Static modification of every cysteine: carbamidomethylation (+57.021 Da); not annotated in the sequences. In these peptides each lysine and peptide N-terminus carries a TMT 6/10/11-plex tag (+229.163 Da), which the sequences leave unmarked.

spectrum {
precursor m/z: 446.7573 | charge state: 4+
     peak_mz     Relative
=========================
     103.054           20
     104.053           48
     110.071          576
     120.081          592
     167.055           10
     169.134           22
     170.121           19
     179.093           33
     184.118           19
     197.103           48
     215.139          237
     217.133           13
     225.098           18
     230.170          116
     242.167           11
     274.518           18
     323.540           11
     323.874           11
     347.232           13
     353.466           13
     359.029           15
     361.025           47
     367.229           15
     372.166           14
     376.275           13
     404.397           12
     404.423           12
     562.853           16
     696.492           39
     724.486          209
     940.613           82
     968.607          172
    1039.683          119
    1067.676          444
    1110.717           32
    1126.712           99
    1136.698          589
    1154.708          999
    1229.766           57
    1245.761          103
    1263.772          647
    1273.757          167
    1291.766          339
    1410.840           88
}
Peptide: HKPFVSHFMPV, secure
PTMs: only the fixed ones
Molecular formula: C80[13C]8H132N18[15N]2O17S
Monoisotopic mass: 1783.0009 Da
Error: -0.5 ppm
Intensity explained: 91%
Bond coverage: 8 of 10
Measured neutral mass: 1783.000 Da
Specificity: one end was not made by the enzyme
Order not shown by the fragments: F8-M9, P10-V11
Peak annotations:
ion	m/z
imm(M)	104.053
imm(H)	110.071
imm(F)	120.081
b1²⁺	184.118
internal SH-CO	197.103
y2	215.139
internal SH	225.098
intact tag	230.170
b2³⁺	242.167
b3³⁺	274.518
b4³⁺	323.540
b4³⁺ M+1	323.874
b1	367.229
internal SHF	372.166
a2	696.492
b2	724.486
a4	940.613
b4	968.607
a5	1039.683
b5	1067.676
a6	1126.712
b6-H2O	1136.698
b6	1154.708
a7	1263.772
b7-H2O	1273.757
b7	1291.766

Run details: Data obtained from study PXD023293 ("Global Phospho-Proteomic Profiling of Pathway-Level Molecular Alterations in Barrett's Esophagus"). The biological material was derived from Homo sapiens. Digestion was done with trypsin. Note that the instrument was Q Exactive HF-X. These are deconvoluted peaks, so an ion of higher charge, the precursor included, can appear at its 1+ m/z.